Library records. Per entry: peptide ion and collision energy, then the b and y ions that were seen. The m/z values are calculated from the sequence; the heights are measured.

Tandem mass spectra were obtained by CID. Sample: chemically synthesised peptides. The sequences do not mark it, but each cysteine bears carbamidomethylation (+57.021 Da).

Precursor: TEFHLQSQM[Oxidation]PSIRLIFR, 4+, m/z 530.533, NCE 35
161.597	1	y2++
175.119	3	y1
218.139	1	y3++
231.098	23	b2
235.490	2	y5+++
258.116	1	b4++
273.185	1	y6+++
314.658	3	b5++
322.187	1	y2
334.547	7	y8+++
378.166	2	b3
378.687	8	b6++
383.558	6	y9+++
409.274	2	y6++
422.203	7	b7++
426.245	4	y10+++
435.271	4	y3
452.790	4	y7++
455.255	14	y11+++
486.233	51	b8++
501.316	100	y8++
515.225	24	b4
524.593	13	b13+++
535.636	1	y13+++
548.355	4	y4
559.750	18	b9++
562.287	2	b14+++
574.834	55	y9++
581.323	14	y14+++
608.277	3	b10++
628.309	5	b5
638.863	18	y10++
649.005	4	b16+++
651.793	4	b11++
682.379	49	y11++
704.457	3	y5
708.335	3	b12++
746.409	33	y12++
756.367	5	b6
786.385	2	b13++
802.951	20	y13++
817.541	1	y6
842.927	1	b14++
843.400	3	b7
871.480	1	y14++
899.469	1	b15++
904.573	1	y7
945.014	1	y15++
971.458	2	b8
1118.494	1	b9
1148.661	1	y9

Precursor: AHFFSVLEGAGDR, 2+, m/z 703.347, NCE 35
209.103	19	b2
290.146	2	y2
347.167	7	y3
356.172	37	b3
418.204	7	y4
452.230	1	y9++
466.237	1	b8++
475.226	46	y5
503.240	18	b4
525.764	1	y10++
530.267	1	b10++
590.272	8	b5
599.299	3	y11++
604.269	35	y6
616.291	32	b12++
667.828	12	y12++
689.341	22	b6
717.353	41	y7
802.425	22	b7
816.421	19	y8
903.453	53	y9
931.467	32	b8
988.489	6	b9
1050.521	66	y10
1059.526	11	b10
1116.547	2	b11
1197.590	100	y11
1231.574	5	b12

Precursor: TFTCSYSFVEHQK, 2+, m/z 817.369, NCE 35
249.123	5	b2
275.171	3	y2
350.171	3	b3
394.208	1	y6++
412.230	15	y3
437.725	1	y7++
510.202	2	b4
519.256	1	y8++
541.273	26	y4
562.772	3	y9++
597.234	2	b5
640.341	21	y5
642.788	21	y10++
680.287	1	b11++
693.311	100	y11++
744.317	4	b12++
760.297	6	b6
766.846	11	y12++
787.410	26	y6
847.329	2	b7
874.442	78	y7
994.398	3	b8
1037.505	44	y8
1093.466	7	b9
1124.537	48	y9
1222.509	5	b10
1284.568	24	y10
1359.567	20	b11
1385.615	27	y11
1487.626	8	b12
1532.684	1	y12

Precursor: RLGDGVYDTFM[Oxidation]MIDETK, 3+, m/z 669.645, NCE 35
189.105	1	y3++
248.160	20	y2
250.135	1	b5++
270.192	1	b2
299.669	2	b6++
303.161	1	y5++
327.214	1	b3
377.203	25	y3
381.201	6	b7++
442.199	26	y7++
442.241	26	b4
489.238	38	b9++
492.230	77	y4
499.262	4	b5
515.733	28	y8++
562.772	49	b10++
566.257	18	y9++
598.331	46	b6
605.314	43	y5
623.770	4	y10++
636.290	35	b11++
701.810	45	b12++
705.302	13	y11++
736.355	24	y6
758.352	90	b13++
761.394	22	b7
783.347	2	y13++
815.866	71	b14++
876.421	23	b8
880.387	78	b15++
883.390	82	y7
925.913	1	y16++
930.911	100	b16++
977.469	19	b9
1030.458	17	y8
1124.537	13	b10
1131.506	6	y9
1246.533	2	y10
1271.573	1	b11
1402.613	1	b12

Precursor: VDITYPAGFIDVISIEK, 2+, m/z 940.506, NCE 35
276.155	1	y2
328.187	1	b3
389.239	1	y3
429.234	2	b4
476.271	4	y4
532.305	1	y9++
589.356	2	y5
592.298	14	b5
596.335	1	y11++
644.861	6	y12++
688.424	1	y6
689.350	1	b6
726.393	9	y13++
760.388	1	b7
803.451	3	y7
817.409	1	b8
833.459	2	y15++
916.535	4	y8
964.477	1	b9
1063.603	3	y9
1077.562	1	b10
1120.625	7	y10
1191.662	2	y11
1192.589	2	b11
1288.715	100	y12
1291.657	2	b12
1404.741	1	b13
1451.778	6	y13
1491.773	1	b14
1552.826	2	y14
1604.857	1	b15
1665.910	1	y15
1733.900	1	b16

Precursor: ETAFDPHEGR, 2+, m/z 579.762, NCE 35
175.119	4	y1
231.098	2	b2
232.140	9	y2
298.151	20	y5++
302.135	5	b3
355.664	4	y6++
361.183	8	y3
429.199	9	y7++
449.203	5	b4
464.196	1	b8++
464.717	35	y8++
498.242	10	y4
515.241	16	y9++
564.230	29	b5
595.295	100	y5
661.283	1	b6
710.322	37	y6
798.342	4	b7
857.390	17	y7
927.384	6	b8
928.427	13	y8
984.406	3	b9
1029.475	2	y9

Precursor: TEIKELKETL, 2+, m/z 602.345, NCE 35
231.098	46	b2
233.150	15	y2
301.163	1	b5++
344.182	21	b3
357.705	2	b6++
362.192	4	y3
421.753	7	b7++
430.758	12	y7++
472.277	20	b4
486.274	14	b8++
487.300	100	y8++
490.287	26	y4
536.798	48	b9++
551.821	6	y9++
714.403	51	b6
732.414	38	y6
842.498	44	b7
860.509	46	y7
971.541	23	b8
973.593	31	y8
1072.589	2	b9
1102.635	1	y9

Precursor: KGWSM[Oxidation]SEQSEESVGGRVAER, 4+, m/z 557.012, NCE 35
175.119	4	y1
186.124	2	b2
188.103	1	y3++
230.121	1	b4++
237.637	1	y4++
248.809	1	y7+++
281.831	1	y8+++
303.639	2	b5++
304.162	4	y2
344.198	9	y6++
347.155	3	b6++
353.856	2	y10+++
372.709	33	y7++
375.199	2	y3
396.870	5	y11+++
411.676	23	b7++
422.243	18	y8++
425.881	18	y12+++
459.235	6	b4
465.759	36	y9++
468.567	19	y13+++
474.267	8	y4
475.705	33	b8++
519.221	34	b9++
530.281	98	y10++
540.592	22	y15+++
583.743	19	b10++
589.604	8	y16+++
594.802	56	y11++
606.270	21	b5
617.616	6	b17+++
630.368	5	y5
638.318	100	y12++
641.295	7	b18+++
648.264	26	b11++
680.641	2	y18+++
687.390	5	y6
691.780	15	b12++
693.302	40	b6
699.648	5	y19+++
702.347	80	y13++
741.314	41	b13++
744.411	5	y7
798.336	4	b15++
810.385	5	y15++
822.345	19	b7
843.480	2	y8
876.386	2	b16++
925.921	1	b17++
927.418	1	y17++
930.512	1	y9
950.404	6	b8
961.439	1	b18++
1020.458	2	y18++
1037.436	2	b9
1166.478	1	b10

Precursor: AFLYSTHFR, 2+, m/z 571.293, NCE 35
175.119	3	y1
219.113	30	b2
280.651	1	y4++
322.187	19	y2
324.167	1	y5++
332.197	31	b3
405.698	16	y6++
410.703	1	b7++
459.246	17	y3
462.240	91	y7++
484.237	1	b8++
495.260	6	b4
535.775	19	y8++
560.294	20	y4
582.292	1	b5
647.326	73	y5
683.340	2	b6
810.389	100	y6
820.399	11	b7
923.473	40	y7
967.467	8	b8
1070.542	1	y8